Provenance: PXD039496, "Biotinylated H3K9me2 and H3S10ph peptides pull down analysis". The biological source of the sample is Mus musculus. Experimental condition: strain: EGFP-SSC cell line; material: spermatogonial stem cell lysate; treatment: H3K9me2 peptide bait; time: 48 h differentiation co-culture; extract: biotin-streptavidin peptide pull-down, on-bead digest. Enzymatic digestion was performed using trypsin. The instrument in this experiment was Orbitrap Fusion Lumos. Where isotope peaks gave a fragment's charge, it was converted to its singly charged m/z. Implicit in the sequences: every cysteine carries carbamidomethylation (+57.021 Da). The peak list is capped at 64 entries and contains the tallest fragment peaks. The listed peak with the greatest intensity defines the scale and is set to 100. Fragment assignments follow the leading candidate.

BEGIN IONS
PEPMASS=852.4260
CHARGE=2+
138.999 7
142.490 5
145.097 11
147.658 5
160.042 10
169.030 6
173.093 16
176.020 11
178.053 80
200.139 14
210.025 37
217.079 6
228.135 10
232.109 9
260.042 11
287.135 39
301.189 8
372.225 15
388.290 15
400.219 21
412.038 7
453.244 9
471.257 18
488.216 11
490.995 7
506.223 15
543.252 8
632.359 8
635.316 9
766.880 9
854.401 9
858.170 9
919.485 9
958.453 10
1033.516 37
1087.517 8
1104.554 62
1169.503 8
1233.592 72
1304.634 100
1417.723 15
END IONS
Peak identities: 388.290 y3 +KIK; 632.359 y5 +ED; 919.485 y8 +ASE; 1033.516 y9 +N; 1104.554 y10 +A; 1233.592 y11 +E; 1304.634 y12 +A; 1417.723 y13 +L; 173.093 b2 +TA; 287.135 b3 +N; 400.219 b4 +L; 471.257 b5 +A; 1087.517 y10-NH3; 453.244 b5-H2O; 145.097 a2; 372.225 a4; 200.139 int. NL-CO; 228.135 int. NL
Possible identities:
1. TANLAEANASEEDKIK, 99%
Molecular formula: C70H118N20O29; Monoisotopic mass: 1702.8374 Da; Precursor error: +0.1 ppm; Share of listed intensity explained: 62%; Cleavages seen: 9 of 15; Species: Mus musculus; Order not fixed by the main ion series: T1-A2, A9-E11, E12-D13, K14-K16